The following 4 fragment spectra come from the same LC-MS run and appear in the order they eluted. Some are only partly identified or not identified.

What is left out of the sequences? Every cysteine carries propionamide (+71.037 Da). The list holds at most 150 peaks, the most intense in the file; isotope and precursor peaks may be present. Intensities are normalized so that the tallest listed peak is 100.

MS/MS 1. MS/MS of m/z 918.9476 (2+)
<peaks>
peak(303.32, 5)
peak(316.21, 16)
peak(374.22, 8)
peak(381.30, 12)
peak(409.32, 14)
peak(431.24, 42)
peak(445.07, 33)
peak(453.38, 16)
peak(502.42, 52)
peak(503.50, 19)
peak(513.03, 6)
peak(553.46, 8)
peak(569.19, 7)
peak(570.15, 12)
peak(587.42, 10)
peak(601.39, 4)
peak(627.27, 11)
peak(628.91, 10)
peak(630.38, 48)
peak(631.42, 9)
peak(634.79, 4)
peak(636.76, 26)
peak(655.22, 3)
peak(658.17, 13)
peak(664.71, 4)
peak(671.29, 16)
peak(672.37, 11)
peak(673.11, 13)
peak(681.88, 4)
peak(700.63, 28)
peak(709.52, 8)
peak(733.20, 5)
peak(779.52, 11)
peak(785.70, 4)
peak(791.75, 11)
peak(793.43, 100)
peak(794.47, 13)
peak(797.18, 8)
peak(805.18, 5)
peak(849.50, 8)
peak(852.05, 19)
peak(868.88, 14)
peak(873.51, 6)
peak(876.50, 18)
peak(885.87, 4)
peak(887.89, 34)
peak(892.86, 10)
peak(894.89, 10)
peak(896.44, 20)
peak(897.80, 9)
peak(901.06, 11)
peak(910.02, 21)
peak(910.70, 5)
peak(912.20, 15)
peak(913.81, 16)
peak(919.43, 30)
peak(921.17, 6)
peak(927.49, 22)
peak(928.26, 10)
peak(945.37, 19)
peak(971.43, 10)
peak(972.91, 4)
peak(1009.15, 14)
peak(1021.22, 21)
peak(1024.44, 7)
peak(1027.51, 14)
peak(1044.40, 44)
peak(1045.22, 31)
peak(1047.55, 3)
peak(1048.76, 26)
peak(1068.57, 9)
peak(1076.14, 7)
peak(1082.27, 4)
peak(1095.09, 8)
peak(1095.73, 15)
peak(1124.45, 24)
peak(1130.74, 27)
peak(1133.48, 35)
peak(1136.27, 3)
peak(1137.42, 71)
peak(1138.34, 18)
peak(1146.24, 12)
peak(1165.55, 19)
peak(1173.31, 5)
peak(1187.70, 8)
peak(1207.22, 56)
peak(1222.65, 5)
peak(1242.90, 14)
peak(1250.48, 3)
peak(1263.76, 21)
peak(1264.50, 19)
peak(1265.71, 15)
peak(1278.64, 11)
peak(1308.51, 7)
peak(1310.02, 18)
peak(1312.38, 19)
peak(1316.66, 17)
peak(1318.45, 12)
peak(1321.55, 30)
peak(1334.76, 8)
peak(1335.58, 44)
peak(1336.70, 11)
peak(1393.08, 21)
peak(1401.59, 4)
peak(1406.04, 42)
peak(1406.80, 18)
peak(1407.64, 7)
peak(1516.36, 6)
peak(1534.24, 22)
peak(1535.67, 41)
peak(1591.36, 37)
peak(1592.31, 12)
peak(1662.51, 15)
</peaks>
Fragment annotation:
y3 303.32
y4 374.22
y5 431.24
y6 502.42
y8 630.38
y9 793.43
y12 1137.42
y13 1250.48
y14 1321.55
b4 445.07
b9 945.37
b10 1044.40
b11 1207.22
b12 1264.50
b13 1335.58
b18 1662.51
b8-NH3 797.18
b13-NH3 1318.45
p-H2O++ 910.02
y6 isotope 503.50
y8 isotope 631.42
y9 isotope 794.47
b10 isotope 1045.22
y12 isotope 1138.34
b13 isotope 1336.70
Suggested sequence: ESEVAAINMVYGAAGAGAR
Estimated confidence: 0.99
Molecular formula: C77H125N23O27S; From protein: 3-methyl-2-oxobutanoate dehydrogenase subunit VorB (CPZ25_019420, A0A4P9CEP2); Protein positions: 54-72; Protein's organism: Eubacterium maltosivorans

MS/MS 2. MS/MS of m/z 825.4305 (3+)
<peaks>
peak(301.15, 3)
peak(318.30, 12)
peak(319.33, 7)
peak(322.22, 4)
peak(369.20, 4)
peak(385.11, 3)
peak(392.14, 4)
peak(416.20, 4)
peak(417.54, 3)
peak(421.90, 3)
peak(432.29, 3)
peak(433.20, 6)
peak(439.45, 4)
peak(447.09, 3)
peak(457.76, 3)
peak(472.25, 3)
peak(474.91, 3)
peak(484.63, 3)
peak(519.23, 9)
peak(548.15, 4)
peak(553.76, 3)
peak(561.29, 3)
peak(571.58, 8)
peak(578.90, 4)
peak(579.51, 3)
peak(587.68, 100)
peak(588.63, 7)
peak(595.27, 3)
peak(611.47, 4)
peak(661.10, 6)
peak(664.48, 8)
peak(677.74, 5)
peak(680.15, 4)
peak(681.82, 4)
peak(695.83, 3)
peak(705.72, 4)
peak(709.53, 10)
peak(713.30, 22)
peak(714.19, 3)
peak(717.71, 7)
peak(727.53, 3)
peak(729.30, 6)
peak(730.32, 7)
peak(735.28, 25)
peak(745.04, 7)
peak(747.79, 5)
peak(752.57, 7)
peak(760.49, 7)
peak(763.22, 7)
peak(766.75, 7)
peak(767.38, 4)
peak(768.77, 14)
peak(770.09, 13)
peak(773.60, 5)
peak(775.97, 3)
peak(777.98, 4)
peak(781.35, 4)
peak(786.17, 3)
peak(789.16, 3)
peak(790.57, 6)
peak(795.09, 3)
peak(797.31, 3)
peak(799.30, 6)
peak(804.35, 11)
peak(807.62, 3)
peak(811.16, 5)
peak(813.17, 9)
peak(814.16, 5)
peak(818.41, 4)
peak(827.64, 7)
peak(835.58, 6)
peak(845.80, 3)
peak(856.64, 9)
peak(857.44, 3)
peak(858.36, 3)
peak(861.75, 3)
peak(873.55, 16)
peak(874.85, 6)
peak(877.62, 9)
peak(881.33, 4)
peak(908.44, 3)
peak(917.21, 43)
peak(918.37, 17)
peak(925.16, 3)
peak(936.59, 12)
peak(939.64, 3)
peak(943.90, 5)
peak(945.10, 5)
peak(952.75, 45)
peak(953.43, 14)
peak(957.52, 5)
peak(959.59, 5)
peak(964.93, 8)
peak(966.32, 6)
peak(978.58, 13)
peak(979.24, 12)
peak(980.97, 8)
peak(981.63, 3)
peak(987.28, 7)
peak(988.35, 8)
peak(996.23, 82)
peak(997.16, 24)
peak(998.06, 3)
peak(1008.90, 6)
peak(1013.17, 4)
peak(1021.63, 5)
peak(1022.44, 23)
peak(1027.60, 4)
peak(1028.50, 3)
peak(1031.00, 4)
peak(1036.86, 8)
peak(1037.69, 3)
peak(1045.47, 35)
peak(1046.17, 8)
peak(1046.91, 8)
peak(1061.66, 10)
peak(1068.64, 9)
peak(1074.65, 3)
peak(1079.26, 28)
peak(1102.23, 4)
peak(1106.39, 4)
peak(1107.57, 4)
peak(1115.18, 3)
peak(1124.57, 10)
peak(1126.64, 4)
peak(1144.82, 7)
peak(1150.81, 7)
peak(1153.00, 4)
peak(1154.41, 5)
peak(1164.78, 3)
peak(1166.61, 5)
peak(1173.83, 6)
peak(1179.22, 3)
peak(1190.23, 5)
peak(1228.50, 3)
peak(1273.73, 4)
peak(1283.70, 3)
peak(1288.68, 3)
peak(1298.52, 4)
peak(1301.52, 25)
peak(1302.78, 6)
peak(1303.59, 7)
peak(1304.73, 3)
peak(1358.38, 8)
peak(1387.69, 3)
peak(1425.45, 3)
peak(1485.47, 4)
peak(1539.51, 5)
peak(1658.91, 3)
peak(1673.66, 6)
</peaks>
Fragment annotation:
y4 318.30
y5 433.20
y11++ 587.68
y12 1288.68
y16++ 873.55
y17++ 917.21
y18++ 952.75
y19++ 996.23
y20++ 1045.47
y21+++ 735.28
y22+++ 768.77
b13 1301.52
b20++ 1079.26
y20-H2O++ or y20-NH3++ 1036.86
Suggested sequence: GITLVSASTLDKDLRDQVEN[Deamidated]GGGK
Estimated confidence: 0.98
Molecular formula: C103H176N30O40; From protein: Large ribosomal subunit protein uL18 (rplR, A0A4P9C8C1); Protein positions: 50-73; Protein's organism: Eubacterium maltosivorans

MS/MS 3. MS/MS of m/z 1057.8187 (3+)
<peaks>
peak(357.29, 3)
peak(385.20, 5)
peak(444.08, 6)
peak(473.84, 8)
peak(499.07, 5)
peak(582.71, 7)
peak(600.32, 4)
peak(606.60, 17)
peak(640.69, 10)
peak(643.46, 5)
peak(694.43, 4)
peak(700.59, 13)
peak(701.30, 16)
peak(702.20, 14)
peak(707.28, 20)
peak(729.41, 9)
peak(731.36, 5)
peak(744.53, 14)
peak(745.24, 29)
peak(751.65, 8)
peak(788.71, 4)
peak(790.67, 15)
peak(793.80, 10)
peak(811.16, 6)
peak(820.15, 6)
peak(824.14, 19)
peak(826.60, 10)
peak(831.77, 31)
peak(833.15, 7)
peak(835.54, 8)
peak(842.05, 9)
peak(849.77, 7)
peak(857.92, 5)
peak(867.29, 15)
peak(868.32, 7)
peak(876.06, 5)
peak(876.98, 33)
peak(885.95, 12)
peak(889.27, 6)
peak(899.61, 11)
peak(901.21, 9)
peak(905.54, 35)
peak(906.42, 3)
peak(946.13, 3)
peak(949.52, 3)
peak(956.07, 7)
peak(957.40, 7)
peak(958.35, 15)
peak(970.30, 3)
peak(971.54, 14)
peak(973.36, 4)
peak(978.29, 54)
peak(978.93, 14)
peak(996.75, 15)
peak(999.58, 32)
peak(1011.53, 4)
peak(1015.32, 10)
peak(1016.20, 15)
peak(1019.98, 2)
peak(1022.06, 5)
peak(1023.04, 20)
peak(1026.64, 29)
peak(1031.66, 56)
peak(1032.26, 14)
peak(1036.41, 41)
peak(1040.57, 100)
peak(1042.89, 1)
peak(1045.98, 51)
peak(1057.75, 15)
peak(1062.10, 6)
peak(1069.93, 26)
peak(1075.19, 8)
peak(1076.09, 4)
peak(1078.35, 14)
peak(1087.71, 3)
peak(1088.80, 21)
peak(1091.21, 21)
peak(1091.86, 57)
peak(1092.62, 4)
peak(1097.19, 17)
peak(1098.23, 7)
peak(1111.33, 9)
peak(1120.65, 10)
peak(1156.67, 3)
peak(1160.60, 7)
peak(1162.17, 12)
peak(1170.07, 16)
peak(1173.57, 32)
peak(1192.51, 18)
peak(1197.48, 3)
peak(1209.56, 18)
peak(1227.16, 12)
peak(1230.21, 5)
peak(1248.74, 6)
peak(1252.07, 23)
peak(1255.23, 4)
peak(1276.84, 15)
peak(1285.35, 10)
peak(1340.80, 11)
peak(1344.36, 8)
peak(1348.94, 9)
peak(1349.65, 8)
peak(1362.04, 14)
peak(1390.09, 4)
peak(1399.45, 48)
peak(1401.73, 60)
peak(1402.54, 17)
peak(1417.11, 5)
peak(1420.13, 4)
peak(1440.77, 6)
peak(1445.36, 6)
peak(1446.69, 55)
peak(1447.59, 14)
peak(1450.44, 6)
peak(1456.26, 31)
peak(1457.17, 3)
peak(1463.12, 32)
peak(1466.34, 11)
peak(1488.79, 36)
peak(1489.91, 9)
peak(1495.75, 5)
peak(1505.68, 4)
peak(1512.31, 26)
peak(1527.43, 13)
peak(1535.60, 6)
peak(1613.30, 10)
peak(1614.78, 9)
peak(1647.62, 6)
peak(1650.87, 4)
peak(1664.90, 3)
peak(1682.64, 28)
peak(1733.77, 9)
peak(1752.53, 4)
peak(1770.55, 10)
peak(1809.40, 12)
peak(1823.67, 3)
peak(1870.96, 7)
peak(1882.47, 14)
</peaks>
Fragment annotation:
y7 831.77
y8 978.29
y9 1091.86
y12 1401.73
y13 1488.79
y14++ 826.60
y15++ 876.98
y16++ 905.54
y18++ 999.58
y20++ 1078.35
y22++ 1192.51
b6 731.36
b8 901.21
b9 1015.32
b11 1173.57
b16 1682.64
b16++ 842.05
b20++ 1040.57
b21++ 1097.19
b25++ 1349.65
b26++ 1399.45
b20-H2O++ 1031.66
b25-H2O++ 1340.80
b27-H2O++ 1446.69
y24++ or b24++ 1285.35
y12 isotope 1402.54
y13 isotope 1489.91
Suggested sequence: AYDHDEGLNTGGMGTYSPNVLFDNEVLNK isolated at M+1
Estimated confidence: 0.90
Runners-up: AYDHDEGLN[Deamidated]TGGMGTYSPNVLFDNEVLNK (0.10)
Molecular formula: C137H204N36O49S; From protein: Phosphoribosylamine--glycine ligase (purD, A0A4V1GLX6); Protein positions: 216-244; Protein's organism: Eubacterium maltosivorans

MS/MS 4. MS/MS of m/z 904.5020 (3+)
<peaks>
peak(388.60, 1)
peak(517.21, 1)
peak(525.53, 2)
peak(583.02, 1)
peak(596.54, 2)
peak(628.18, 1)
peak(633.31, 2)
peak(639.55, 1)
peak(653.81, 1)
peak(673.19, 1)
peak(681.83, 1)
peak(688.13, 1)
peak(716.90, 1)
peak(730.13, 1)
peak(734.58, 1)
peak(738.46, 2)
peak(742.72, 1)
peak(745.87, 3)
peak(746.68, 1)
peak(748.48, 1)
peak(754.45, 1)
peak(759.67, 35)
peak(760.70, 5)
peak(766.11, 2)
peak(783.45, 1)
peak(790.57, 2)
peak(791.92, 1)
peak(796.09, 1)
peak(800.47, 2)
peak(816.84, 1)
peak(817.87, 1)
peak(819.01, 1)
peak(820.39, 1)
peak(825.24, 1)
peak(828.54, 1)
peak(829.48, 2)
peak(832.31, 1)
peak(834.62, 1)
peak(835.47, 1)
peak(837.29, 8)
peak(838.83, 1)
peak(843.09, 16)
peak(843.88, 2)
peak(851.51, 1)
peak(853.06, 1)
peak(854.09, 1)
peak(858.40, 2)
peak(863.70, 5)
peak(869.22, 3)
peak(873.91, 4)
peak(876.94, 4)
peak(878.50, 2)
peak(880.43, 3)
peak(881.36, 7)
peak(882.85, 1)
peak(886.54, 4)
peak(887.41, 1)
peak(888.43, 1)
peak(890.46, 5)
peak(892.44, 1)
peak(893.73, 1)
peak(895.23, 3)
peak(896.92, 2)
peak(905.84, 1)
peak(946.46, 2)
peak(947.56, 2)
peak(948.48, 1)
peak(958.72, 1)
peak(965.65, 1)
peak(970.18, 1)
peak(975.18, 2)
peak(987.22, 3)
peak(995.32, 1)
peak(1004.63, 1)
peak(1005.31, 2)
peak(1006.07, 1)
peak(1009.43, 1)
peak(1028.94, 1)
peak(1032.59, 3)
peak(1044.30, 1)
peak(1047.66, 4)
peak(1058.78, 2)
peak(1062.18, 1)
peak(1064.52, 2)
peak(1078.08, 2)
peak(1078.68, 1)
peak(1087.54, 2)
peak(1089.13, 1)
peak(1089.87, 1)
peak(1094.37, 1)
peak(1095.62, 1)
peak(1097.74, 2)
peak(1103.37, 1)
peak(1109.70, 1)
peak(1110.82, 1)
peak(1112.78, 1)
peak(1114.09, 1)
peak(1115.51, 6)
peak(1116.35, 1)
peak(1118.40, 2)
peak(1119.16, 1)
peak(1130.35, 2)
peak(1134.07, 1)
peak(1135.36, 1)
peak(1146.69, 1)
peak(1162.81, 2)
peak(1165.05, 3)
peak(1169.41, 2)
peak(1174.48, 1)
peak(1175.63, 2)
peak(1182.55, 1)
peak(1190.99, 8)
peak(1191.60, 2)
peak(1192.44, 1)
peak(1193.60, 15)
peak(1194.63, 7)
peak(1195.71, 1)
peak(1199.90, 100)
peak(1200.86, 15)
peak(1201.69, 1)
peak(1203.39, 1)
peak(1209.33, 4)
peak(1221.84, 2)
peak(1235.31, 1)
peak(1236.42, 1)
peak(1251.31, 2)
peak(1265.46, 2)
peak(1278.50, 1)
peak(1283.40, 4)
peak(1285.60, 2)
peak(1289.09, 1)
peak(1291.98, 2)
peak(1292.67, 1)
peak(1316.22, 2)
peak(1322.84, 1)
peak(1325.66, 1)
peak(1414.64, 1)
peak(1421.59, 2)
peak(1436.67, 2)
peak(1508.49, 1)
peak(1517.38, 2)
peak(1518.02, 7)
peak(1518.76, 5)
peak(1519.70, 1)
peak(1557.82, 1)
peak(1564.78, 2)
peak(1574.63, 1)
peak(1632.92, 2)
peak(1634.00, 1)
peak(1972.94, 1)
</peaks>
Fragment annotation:
y7 890.46
y13++ 759.67
y15++ 873.91
y17++ 987.22
y20++ 1115.51
y22++ 1199.90
y23+++ 843.09
y24+++ 880.43
b9 837.29
b12 1193.60
b12-H2O 1175.63
y22-H2O++ or y22-NH3++ 1190.99
b12 isotope 1194.63
Suggested sequence: ALKPAGTVVQLDPQESADFLLEKLK isolated at M+1
Estimated confidence: 0.70
Runners-up: ALKPAGTVVQLDPQ[Deamidated]ESADFLLEKLK (0.20)
From protein: Electron transfer flavoprotein small subunit (CPZ25_015215, A0A4P9CAI9); Protein positions: 231-255; Protein's organism: Eubacterium maltosivorans

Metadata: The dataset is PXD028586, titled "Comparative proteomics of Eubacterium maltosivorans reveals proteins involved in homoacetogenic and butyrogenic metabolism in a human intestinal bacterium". Sample from Eubacterium maltosivorans. Sample conditions: material: cells; time: late exponential phase. Protease used: trypsin. The measurements used LTQ Orbitrap as the mass spectrometer and CID for fragmentation. The fragment scans are low resolution (about ±0.5 m/z).